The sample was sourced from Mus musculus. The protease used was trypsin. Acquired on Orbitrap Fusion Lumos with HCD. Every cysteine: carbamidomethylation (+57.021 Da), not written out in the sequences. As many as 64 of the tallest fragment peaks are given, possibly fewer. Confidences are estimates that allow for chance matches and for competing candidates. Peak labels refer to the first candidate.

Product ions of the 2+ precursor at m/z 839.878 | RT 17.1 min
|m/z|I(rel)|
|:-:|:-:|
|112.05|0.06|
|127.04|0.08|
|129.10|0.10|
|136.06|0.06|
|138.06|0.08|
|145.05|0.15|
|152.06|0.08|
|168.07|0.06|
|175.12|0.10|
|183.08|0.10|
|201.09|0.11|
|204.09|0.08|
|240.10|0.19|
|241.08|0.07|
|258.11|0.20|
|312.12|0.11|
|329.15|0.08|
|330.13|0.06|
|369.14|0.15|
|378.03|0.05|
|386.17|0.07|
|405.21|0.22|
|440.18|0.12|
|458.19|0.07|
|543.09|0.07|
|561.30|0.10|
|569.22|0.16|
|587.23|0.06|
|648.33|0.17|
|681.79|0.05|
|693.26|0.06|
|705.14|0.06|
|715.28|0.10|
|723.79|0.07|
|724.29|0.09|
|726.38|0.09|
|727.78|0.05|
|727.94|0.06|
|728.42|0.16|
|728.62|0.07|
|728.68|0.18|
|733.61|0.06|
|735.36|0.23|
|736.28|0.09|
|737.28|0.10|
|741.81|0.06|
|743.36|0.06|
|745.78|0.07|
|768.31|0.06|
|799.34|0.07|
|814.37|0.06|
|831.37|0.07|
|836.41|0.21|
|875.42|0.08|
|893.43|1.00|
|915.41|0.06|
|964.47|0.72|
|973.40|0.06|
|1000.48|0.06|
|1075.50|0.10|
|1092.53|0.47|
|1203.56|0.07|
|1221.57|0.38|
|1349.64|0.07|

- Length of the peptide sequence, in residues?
  A total of 16 residues.

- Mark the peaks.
  175.12 = y_1; 405.21 = y_3; 561.30 = y_5; 648.33 = y_6; 735.36 = y_7; 836.41 = y_8; 893.43 = y_9; 964.47 = y_10; 1092.53 = y_11; 1221.57 = y_12; 1349.64 = y_13; 201.09 = b_2; 330.13 = b_3; 458.19 = b_4; 587.23 = b_5; 715.28 = b_6; 875.42 = y_9-H2O; 1075.50 = y_11-NH3; 1203.56 = y_12-H2O; 183.08 = b_2-H2O; 312.12 = b_3-H2O; 440.18 = b_4-H2O; 569.22 = b_5-H2O; 768.31 = b_7-H2O; 831.37 = parent-NH3++; 240.10 = EQ-H2O internal; 258.11 = EQ internal; 329.15 = AEQ internal; 386.17 = QEQ internal

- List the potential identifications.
  EAEQEQAGTSSGVTER (high)

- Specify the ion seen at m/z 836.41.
  The ion y_8 accounts for m/z 836.41: the last 8 residues (TSSGVTER), charge 1+.

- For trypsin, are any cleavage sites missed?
  Zero.

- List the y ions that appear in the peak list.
  y1, y3, y5, y6, y7, y8, y9, y10, y11, y12 and y13.